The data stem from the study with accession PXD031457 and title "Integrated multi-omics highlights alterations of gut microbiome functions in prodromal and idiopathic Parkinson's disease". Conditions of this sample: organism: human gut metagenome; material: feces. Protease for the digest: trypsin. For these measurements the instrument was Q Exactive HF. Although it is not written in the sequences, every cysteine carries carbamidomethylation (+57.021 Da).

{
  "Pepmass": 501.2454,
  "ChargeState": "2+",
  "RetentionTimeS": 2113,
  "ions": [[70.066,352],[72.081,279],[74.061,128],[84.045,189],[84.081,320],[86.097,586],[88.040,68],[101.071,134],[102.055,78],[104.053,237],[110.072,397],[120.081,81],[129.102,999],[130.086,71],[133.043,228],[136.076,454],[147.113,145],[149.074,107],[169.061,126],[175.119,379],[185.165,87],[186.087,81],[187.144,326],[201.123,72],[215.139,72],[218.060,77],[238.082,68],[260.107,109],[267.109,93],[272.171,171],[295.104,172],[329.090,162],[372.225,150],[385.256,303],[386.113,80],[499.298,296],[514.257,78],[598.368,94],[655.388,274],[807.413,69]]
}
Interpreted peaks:
ion	m/z
L/I immonium	86.097
y1	175.119
P immonium	70.066
y3	385.256
y4	499.298
V immonium	72.081
y6	655.388
C(cam) immonium	133.043
E-H2O immonium	84.045
b3-H2O	329.090
b2-H2O	169.061
y5	598.368
b4-H2O	386.113
a1	102.055
Leading candidate: EGCGVNPLR, 0.99
Chemical formula: C40H68N14O14S | Calculated monoisotopic mass: 1000.4760 Da | Explained intensity: 42% | Bonds covered: 5 of 8 | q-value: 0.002 | Precursor neutral mass: 1000.476 Da | Order not fixed by the main ion series: E1-C3, P7-L8